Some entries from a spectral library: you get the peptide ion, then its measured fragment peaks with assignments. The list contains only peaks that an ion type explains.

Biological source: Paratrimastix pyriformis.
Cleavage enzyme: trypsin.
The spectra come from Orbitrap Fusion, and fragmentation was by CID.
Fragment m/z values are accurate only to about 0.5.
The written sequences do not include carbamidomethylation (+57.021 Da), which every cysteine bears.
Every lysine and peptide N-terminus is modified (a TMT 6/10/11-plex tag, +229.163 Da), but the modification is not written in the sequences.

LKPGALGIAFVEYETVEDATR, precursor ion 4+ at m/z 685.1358
276.24(0.103) (y2+)
347.26(0.070) (y3+)
462.22(0.217) (y4+)
573.19(0.057) (y5-H2O+)
591.17(0.383) (y5+)
592.24(0.125) (y5+ iso1)
605.09(0.201) (b8++)
606.91(0.356) (y10++)
640.65(0.359) (b9++)
714.15(0.518) (b10++)
763.76(0.432) (b11++)
791.32(0.178) (y7+)
792.34(0.072) (y7+ iso1)
821.83(0.326) (y14++)
828.39(1.000) (b12++)
909.76(0.167) (b13++)
920.47(0.075) (y8+)
974.47(0.144) (b14++)
1083.60(0.053) (y9+)
Estimated confidence: confident

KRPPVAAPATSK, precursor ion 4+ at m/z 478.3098
282.76(0.064) (y3++)
366.77(0.112) (y5++)
376.31(0.221) (y1+)
402.27(0.055) (y6++)
426.13(0.256) (b8+++)
446.26(0.647) (y2-NH3+)
449.88(0.641) (b9+++)
463.43(0.557) (y2+)
469.51(0.775) (b4++)
473.87(0.157) (parent-H2O++++)
554.47(0.137) (b6++)
564.30(0.191) (y3+)
565.32(0.053) (y3+ iso1)
590.14(1.000) (b7++)
617.51(0.057) (y4-H2O+)
635.26(0.060) (y4+)
638.56(0.170) (b8++)
674.24(0.528) (b9++)
724.66(0.106) (b10++)
Estimated confidence: confident

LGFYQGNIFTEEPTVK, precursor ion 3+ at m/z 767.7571
337.29(0.204) (y4++)
376.34(0.268) (y1+)
377.29(0.043) (y1+ iso1)
402.02(0.046) (y5++)
475.40(0.069) (y2+)
547.40(0.052) (b3+)
562.09(0.366) (b8++)
576.39(0.058) (y3+)
590.48(0.064) (y8++)
635.59(0.171) (b9++)
655.37(0.087) (y4-H2O+)
673.42(1.000) (y4+)
674.46(0.340) (y4+ iso1)
686.09(0.143) (b10++)
710.39(0.047) (b4+)
741.73(0.446) (b11-H2O++)
750.65(0.081) (b11++)
802.50(0.169) (y5+)
803.52(0.064) (y5+ iso1)
815.33(0.432) (b12++)
838.54(0.054) (b5+)
931.61(0.057) (y6+)
963.96(0.115) (b15++)
1009.56(0.059) (b7+)
1122.75(0.212) (b8+)
1269.87(0.102) (b9+)
1370.93(0.039) (b10+)
1628.95(0.090) (b12+)
Estimated confidence: confident